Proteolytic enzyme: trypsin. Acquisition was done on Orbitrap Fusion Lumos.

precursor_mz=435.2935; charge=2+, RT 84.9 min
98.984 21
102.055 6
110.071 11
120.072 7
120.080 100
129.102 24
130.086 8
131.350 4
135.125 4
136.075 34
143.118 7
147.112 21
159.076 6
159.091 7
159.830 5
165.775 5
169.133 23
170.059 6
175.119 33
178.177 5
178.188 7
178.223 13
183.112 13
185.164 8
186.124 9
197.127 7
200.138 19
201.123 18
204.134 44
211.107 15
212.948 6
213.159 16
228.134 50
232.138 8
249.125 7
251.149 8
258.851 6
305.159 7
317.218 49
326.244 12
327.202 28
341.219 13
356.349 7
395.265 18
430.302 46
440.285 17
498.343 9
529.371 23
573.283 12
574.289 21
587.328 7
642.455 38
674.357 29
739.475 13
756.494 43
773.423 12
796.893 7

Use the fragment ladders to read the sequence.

Neutral precursor mass: 868.572 Da, from m/z 435.2935 at charge 2+.

y series read C-terminus first; origin at water plus a proton (19.018):
y1 147.112: +128.094 = K
y2 204.134: +57.022 = G
y3 317.218: +113.084 = L/I
y4 430.302: +113.084 = L/I
y5 529.371: +99.069 = V
y6 642.455: +113.084 = L/I
y7 756.494: +114.039 = N
From the last y ion up to MH+: 113.09 = L/I

b fragments, read from the N-terminus, starting with one proton (1.007):
b2 228.134: +227.127 = a gap that fits A + R, or L/I + N, or Q + V (order open)
b3 341.219: +113.085 = L/I
b4 440.285: +99.066 = V

Matched to INLVILGK, 868.575 Da calc. The ladders do not distinguish L from I.

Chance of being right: 99%
Matched peaks: [(147.112, "y1"), (204.134, "y2"), (317.218, "y3"), (430.302, "y4"), (529.371, "y5"), (642.455, "y6"), (756.494, "y7"), (228.134, "b2"), (341.219, "b3"), (440.285, "b4"), (129.102, "y1-H2O"), (130.086, "y1-NH3"), (186.124, "y2-H2O"), (739.475, "y7-NH3"), (211.107, "b2-NH3"), (200.138, "a2"), (326.244, "LVI internal"), (327.202, "NLV internal")]